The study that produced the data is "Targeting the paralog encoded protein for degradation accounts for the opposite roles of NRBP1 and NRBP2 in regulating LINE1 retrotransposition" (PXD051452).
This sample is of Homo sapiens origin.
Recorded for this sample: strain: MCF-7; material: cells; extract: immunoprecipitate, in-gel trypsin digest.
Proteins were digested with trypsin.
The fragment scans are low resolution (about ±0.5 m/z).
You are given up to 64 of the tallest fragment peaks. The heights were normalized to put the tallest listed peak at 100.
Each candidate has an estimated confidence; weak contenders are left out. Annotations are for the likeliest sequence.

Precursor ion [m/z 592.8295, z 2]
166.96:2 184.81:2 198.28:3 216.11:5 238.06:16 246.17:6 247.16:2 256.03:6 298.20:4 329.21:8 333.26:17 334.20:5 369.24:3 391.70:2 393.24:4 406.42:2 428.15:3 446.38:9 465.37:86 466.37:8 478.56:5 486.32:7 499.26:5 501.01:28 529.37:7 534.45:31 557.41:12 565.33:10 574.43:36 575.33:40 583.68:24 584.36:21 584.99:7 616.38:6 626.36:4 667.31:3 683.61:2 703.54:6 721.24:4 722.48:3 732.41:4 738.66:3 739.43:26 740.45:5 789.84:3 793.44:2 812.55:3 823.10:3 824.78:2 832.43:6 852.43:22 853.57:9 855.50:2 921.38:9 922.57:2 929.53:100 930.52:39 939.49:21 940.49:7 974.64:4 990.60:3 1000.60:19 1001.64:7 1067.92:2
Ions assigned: 246.17 (y2+ +KV) | 333.26 (y3+ +S) | 446.38 (y4+ +L) | 616.38 (y6+ +GL) | 703.54 (y7+ +S) | 832.43 (y8+ +E) | 929.53 (y9+ +P) | 465.37 (y9++) | 1000.60 (y10+ +A) | 501.01 (y10++) | 256.03 (b3+ +[+26.0157]-ASA) | 626.36 (b7+) | 739.43 (b8+ +L) | 852.43 (b9+ +L) | 939.49 (b10+ +S) | 534.45 (b11++ +K) | 238.06 (b3-H2O+) | 921.38 (b10-H2O+) | 583.68 (precursor-H2O++) | 740.45 (b8+ M+1) | 853.57 (b9+ M+1) | 922.57 (b10-H2O+ M+1) | 930.52 (y9+ M+1) | 940.49 (b10+ M+1) | 1001.64 (y10+ M+1)
Proposed peptides:
  [+26.0157]-ASAPESGLLSKV | 0.40
  something unlisted | 0.60
Observed mass: 1183.644 Da